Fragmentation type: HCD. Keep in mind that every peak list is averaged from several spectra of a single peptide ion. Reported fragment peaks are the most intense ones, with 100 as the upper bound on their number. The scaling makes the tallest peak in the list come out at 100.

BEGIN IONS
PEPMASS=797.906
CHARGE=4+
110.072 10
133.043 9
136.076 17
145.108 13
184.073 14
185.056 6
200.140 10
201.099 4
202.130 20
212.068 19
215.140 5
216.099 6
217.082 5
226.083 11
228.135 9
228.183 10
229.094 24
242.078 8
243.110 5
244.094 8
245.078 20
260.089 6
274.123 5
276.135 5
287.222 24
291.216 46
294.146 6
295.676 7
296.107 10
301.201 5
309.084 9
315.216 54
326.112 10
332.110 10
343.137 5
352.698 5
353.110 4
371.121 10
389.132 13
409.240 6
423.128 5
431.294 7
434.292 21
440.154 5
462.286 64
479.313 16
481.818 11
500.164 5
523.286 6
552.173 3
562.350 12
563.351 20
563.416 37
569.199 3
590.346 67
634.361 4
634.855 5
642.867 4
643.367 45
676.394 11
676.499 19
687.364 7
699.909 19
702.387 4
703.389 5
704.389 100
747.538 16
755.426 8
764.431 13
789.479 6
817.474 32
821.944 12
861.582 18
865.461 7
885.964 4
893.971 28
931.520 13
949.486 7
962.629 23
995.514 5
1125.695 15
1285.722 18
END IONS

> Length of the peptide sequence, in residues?
Residue count: 24.

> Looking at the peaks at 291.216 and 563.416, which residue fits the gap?
They sit 272.200 apart, and that matches lysine (K) with an iTRAQ 4-plex tag (residue mass 272.197).

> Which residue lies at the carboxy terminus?
Lysine, symbol K.

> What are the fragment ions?
m/z 133.043: imm(C(cam))
m/z 136.076: imm(Y)
m/z 145.108: cleaved tag
m/z 200.140: int. NI-CO
m/z 201.099: int. NN-CO
m/z 202.130: b(1)
m/z 216.099: int. TN
m/z 217.082: int. DE-CO
m/z 226.083: int. NE-H2O
m/z 228.135: int. NI
m/z 229.094: int. NN
m/z 242.078: int. GSD-H2O
m/z 243.110: int. QN
m/z 244.094: int. NE
m/z 245.078: int. DE
m/z 260.089: int. GSD
m/z 274.123: int. IC(+57.02)
m/z 276.135: int. FQ
m/z 287.222: a(2)
m/z 291.216: y(1)
m/z 315.216: b(2)
m/z 332.110: int. SDE
m/z 343.137: int. NNN
m/z 389.132: int. EGSD
m/z 431.294: y(5)(2+)
m/z 434.292: a(3)
m/z 462.286: b(3)
m/z 481.818: y(6)(2+)
m/z 562.350: a(4)
m/z 563.351: y(7)(2+)
m/z 563.416: y(2)
m/z 590.346: b(4)
m/z 634.361: y(8)-H2O(2+)
m/z 634.855: y(8)-NH3(2+)
m/z 643.367: y(8)(2+)
m/z 676.394: a(5)
m/z 676.499: y(3)
m/z 687.364: b(5)-NH3
m/z 699.909: y(9)(2+)
m/z 704.389: b(5)
m/z 747.538: y(4)
m/z 755.426: y(10)-H2O(2+)
m/z 764.431: y(10)(2+)
m/z 789.479: a(6)
m/z 817.474: b(6)
m/z 821.944: y(11)(2+)
m/z 861.582: y(5)
m/z 865.461: y(12)(2+)
m/z 893.971: y(13)(2+)
m/z 931.520: b(7)
m/z 949.486: y(14)-H2O(2+)
m/z 962.629: y(6)
m/z 1125.695: y(7)
m/z 1285.722: y(8)

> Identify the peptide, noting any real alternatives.
(+144.10)-GIFQNINNNNEGSDEIC(+57.02)YTNALK(+144.10)K(+144.10)
P(correct): 99%

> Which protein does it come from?
Protein SEY1 homolog (SEY1, Q8ILT5), residues 667 to 690.

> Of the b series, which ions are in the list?
b1, b2, b3, b4, b5, b6 and b7.